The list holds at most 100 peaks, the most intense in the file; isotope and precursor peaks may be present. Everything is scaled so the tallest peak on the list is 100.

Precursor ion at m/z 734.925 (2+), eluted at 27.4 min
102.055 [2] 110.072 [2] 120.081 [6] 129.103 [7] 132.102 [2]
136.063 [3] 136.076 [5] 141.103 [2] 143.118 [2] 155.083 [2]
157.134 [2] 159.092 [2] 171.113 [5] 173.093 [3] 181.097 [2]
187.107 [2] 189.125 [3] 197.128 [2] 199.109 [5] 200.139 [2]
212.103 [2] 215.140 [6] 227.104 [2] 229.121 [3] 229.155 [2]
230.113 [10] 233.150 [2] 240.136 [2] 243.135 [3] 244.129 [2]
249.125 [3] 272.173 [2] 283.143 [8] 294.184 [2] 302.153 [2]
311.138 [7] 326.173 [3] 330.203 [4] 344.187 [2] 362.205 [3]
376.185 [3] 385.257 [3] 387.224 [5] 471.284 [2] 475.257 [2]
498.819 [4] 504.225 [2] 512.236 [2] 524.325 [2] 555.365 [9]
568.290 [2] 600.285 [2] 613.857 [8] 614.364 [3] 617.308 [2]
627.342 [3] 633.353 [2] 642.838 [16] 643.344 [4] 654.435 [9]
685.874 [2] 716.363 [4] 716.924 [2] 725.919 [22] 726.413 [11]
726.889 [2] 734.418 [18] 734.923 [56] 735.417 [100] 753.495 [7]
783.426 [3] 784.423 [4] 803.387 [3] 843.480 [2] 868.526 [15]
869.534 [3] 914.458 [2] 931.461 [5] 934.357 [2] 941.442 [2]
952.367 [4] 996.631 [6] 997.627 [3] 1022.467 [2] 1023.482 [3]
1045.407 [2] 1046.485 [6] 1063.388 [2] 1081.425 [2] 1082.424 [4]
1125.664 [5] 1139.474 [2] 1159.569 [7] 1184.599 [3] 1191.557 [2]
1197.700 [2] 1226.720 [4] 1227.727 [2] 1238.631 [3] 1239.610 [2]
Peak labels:
272.173	y2+ +PR
385.257	y3+ +L
555.365	y5+ +GI
654.435	y6+ +V
753.495	y7+ +V
868.526	y8+ +D
996.631	y9+ +K
498.819	y9++
1125.664	y10+ +E
1226.720	y11+ +T
613.857	y11++
243.135	b2+ +EL
344.187	b3+ +T
716.363	b6+ +EKD
1197.700	b11+
326.173	b3-H2O+
102.055	a1+
215.140	a2+
725.919	precursor-H2O++
734.923	precursor++
614.364	y11++ isotope
869.534	y8+ isotope
997.627	y9+ isotope
1227.727	y11+ isotope
Assignment: ELTEKDVVGILPR
Posterior probability: 99%
PTMs: none
Calculated monoisotopic mass: 1467.8297 Da
Matched intensity: 33%
Source protein: ATP-dependent 6-phosphofructokinase (pfkA, A0A1M6DFJ2)
Position in protein: 58-70
Observed mass: 1467.835 Da

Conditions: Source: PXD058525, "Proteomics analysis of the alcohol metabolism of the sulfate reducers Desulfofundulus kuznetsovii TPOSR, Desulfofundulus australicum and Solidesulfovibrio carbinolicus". Sample conditions: organism: Desulfofundulus kuznetsovii; strain: TPOSR; material: cells; genotype: wild type; treatment: electron donor: lactate (control); dose: 20 mM; time: mid-exponential phase; setting: 55 °C. Proteins were proteolysed with trypsin. The mass spectrometer used was Orbitrap Exploris 480, with HCD as the fragmentation method.